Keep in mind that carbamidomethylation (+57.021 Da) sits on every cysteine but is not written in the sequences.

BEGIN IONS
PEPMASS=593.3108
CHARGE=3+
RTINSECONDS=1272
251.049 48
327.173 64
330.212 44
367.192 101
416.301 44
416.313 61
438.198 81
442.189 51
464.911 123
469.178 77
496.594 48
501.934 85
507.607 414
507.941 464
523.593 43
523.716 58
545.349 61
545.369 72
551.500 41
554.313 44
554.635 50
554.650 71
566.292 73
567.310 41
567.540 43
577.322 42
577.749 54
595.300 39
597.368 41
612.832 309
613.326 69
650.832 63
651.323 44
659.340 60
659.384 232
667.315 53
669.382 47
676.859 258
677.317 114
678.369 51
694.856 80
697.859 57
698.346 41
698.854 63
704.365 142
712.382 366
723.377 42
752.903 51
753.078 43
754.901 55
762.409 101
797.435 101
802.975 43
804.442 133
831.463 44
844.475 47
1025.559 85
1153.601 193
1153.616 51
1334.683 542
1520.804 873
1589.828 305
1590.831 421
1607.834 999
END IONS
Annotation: 416.30 [y3 +LRK]; 545.35 [y4 +E]; 797.44 [y6 +HD]; 1025.56 [y8 +EV]; 1153.60 [y9 +Q]; 612.83 [y10 2+ +A]; 676.86 [y11 2+ +Q]; 712.38 [y12 2+ +A]; 1520.80 [y13 +P]; 507.61 [y13 3+]; 1607.83 [y14 +S]; 1334.68 [y11-H2O]; 1589.83 [y14-H2O]; 1590.83 [y14-NH3]; 327.17 [internal ASPA]; 507.94 [y13 3+ iso1]
First choice: VASPAQAQEVHDELRK (0.99)
Mods: none | Formula: C75H124N24O26 | Monoisotopic mass: 1776.9119 Da | Taxon: Arabidopsis thaliana | Measured neutral mass: 1776.911 Da | Order not shown by the fragments: V1-A2, E9-V10, H11-D12, L14-K16

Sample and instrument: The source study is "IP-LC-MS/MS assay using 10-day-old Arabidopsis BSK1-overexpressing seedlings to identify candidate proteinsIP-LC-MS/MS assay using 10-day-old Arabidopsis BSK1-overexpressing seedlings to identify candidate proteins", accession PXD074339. Source species: Arabidopsis thaliana. Protein cleavage by trypsin. These are CID spectra acquired on timsTOF Pro.